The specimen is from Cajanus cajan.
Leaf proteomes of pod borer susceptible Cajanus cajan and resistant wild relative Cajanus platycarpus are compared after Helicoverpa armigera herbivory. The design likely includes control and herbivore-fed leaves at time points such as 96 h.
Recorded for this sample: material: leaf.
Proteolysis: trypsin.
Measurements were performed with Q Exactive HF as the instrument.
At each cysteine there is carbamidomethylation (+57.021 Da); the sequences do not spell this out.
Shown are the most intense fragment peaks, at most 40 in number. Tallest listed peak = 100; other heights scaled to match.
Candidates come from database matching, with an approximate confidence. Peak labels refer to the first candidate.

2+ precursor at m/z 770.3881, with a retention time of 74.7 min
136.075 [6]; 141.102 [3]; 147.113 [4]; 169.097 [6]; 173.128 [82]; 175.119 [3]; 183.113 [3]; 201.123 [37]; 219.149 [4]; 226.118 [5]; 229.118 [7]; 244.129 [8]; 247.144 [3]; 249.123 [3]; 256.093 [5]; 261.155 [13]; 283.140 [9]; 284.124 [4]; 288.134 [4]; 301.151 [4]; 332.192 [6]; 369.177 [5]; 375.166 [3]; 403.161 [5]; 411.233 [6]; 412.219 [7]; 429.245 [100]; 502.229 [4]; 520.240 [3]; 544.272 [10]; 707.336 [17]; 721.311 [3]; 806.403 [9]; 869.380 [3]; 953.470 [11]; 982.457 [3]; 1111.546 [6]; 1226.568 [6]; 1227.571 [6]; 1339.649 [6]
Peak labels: 147.11 = y1; 261.16 = y2; 332.19 = y3; 429.25 = y4; 544.27 = y5; 707.34 = y6; 806.40 = y7; 953.47 = y8; 1226.57 = y11; 1339.65 = y12; 201.12 = b2; 244.13 = y2-NH3; 411.23 = y4-H2O; 412.22 = y4-NH3; 183.11 = b2-H2O; 173.13 = a2; 141.10 = int. PA-CO; 169.10 = int. PA; 219.15 = int. FV-CO; 229.12 = int. LD; 247.14 = int. FV; 249.12 = int. TF; 283.14 = int. PAN; 284.12 = int. DPA; 136.08 = Imm-Y; 1227.57 = y11 isotope
Match: TVLDGTFVYDPANK (high, 99%)
Elemental formula: C70H106N16O23
Calculated mass: 1538.7617 Da
Precursor error: -0.0 ppm
Intensity explained: 87%
Backbone bonds with an ion: 10 of 13
From protein: Outer envelope pore protein 24, chloroplastic (KK1_004884, A0A151TZ14)
Residues: 24-37
Protein's organism: Cajanus cajan
Order not shown by the fragments: T1-V2, D4-T6